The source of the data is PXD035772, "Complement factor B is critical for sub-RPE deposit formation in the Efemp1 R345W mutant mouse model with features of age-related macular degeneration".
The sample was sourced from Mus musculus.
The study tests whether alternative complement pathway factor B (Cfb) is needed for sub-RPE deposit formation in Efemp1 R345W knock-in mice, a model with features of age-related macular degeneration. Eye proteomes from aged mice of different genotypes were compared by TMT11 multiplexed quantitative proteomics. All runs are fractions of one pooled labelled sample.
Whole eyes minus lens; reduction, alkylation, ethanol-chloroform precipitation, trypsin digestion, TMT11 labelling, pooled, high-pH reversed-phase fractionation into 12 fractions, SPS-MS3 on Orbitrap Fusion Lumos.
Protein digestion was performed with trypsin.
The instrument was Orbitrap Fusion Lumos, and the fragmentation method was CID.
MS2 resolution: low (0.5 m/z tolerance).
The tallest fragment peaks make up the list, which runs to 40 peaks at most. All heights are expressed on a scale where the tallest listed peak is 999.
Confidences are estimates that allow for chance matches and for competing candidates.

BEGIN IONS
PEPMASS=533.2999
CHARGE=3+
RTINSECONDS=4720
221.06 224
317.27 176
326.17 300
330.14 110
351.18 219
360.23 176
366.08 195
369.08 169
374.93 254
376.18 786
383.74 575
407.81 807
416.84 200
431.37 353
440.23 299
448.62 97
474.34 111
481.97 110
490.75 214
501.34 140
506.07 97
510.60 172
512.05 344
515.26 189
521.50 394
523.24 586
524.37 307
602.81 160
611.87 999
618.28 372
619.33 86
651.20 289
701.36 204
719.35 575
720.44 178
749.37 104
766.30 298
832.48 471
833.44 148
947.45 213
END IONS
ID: [TMT6plex]-SSTITIDQM[Oxidation]K[TMT6plex]
Assignment confidence: 99%
PTMs: a TMT 6/10/11-plex tag on the N-terminus, oxidation on M9 and a TMT 6/10/11-plex tag on K10; Formula: C62[13C]8H122N14[15N]2O23S; Monoisotopic mass: 1596.8799 Da; Mass error: -1.2 ppm; Source protein: Programmed cell death protein 4 (Pdcd4, Q61823); Location: 393-402; Protein's organism: Mus musculus; Neutral mass: 1596.878 Da
Peak assignments: y1 +K[TMT6plex] at 376.18, y2 +M[Oxidation] at 523.24, y3 +Q at 651.20, y3^2+ at 326.17, y4 +D at 766.30, y4^2+ at 383.74, y5^2+ +I at 440.23, y6^2+ +T at 490.75, b4 at 618.28, b5 +T at 719.35, b5^2+ at 360.23, b6 +I at 832.48, b6^2+ at 416.84, b7 +D at 947.45, b7^2+ at 474.34, b9^2+ +QM[Oxidation] at 611.87, y4-17 at 749.37, b5-18 at 701.36, b5-18^2+ at 351.18, b6-18^2+ at 407.81, b9-18^2+ at 602.81, b4 M+1 at 619.33, b5 M+1 at 720.44, b6 M+1 at 833.44